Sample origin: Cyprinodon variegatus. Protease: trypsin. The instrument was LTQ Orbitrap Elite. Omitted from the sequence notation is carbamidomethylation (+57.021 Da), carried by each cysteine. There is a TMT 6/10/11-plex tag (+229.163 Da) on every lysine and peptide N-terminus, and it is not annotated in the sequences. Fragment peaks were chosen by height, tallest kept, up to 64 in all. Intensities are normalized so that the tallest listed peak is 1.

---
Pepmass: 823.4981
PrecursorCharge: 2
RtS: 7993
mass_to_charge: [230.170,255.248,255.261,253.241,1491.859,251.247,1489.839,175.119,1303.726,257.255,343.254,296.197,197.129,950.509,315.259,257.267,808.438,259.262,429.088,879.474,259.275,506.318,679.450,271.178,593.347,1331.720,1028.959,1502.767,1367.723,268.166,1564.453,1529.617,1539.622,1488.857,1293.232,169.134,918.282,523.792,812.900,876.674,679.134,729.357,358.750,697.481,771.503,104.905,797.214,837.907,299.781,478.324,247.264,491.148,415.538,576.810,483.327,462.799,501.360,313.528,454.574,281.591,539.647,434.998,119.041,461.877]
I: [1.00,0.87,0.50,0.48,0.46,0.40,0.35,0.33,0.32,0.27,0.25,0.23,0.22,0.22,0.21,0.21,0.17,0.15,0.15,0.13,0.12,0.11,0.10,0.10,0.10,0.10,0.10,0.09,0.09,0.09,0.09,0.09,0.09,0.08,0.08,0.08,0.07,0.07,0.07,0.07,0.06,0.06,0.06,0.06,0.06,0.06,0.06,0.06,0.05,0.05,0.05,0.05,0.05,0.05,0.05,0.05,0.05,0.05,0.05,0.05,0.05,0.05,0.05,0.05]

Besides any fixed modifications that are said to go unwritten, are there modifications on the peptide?
None to report.

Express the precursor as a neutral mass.
In daltons, 1644.982, from (m/z − 1.00728) × 2.

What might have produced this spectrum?
  LYSTNAAPVVLLR (99%)

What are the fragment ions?
- 175.119: y1
- 230.170: whole tag
- 268.166: int. APV
- 271.178: y2-NH3
- 296.197: int. PVV
- 315.259: a1
- 343.254: b1
- 478.324: a2
- 483.327: y4-NH3
- 506.318: b2
- 593.347: b3
- 679.450: y6-NH3
- 808.438: b5
- 879.474: b6
- 950.509: b7
- 1303.726: y12

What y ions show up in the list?
y1 and y12.

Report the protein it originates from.
Ubiquinone biosynthesis monooxygenase COQ6, mitochondrial (COQ6, A0A3Q2EKU4), residues 447 to 459.

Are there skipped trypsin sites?
No missed sites.

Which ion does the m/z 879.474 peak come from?
The signal at m/z 879.474 is annotated b6: the first 6 residues (LYSTNA), charge 1+.